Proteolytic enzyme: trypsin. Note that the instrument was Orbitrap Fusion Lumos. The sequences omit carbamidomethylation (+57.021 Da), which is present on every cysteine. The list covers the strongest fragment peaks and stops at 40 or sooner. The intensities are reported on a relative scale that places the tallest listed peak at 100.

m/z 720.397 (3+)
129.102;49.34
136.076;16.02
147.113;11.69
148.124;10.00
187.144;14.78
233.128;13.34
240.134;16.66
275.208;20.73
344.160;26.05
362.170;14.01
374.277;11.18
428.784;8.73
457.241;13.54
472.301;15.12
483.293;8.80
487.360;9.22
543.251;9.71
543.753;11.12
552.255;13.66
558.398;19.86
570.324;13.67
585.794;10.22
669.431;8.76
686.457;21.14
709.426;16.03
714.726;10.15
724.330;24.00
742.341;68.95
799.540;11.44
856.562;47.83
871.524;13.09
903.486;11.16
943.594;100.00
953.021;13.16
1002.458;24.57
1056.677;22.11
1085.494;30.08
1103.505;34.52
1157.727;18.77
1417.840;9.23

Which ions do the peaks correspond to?
y1 +K: 147.11
y2 +K: 275.21
y3 +V: 374.28
y4 +L: 487.36
y5 +A: 558.40
y6 +Q: 686.46
y7 +I: 799.54
y8 +G: 856.56
y8^2+: 428.78
y9 +S: 943.59
y9^2+: 472.30
y10 +I: 1056.68
y11 +T: 1157.73
y13 +PY: 1417.84
y13^2+: 709.43
b6: 742.34
b8 +PY: 1002.46
b9 +T: 1103.51
b9^2+: 552.26
y1-18: 129.10
y6-17: 669.43
b6-18: 724.33
b9-18: 1085.49
b9-18^2+: 543.25
parent-17^3+: 714.73
internal TPY-18: 344.16
internal TPY: 362.17
imm. Y: 136.08
b9-18^2+ isotope: 543.75

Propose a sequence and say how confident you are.
KYDFSTPYTISGIQALVKK
ID confidence: 0.99
Competing matches: none

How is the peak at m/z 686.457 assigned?
The ion at m/z 686.457 is y6, corresponding to the last 6 residues (QALVKK), charge 1+.

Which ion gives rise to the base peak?
The signal at m/z 943.594 corresponds to y9, namely the last 9 residues (SGIQALVKK), charge 1+.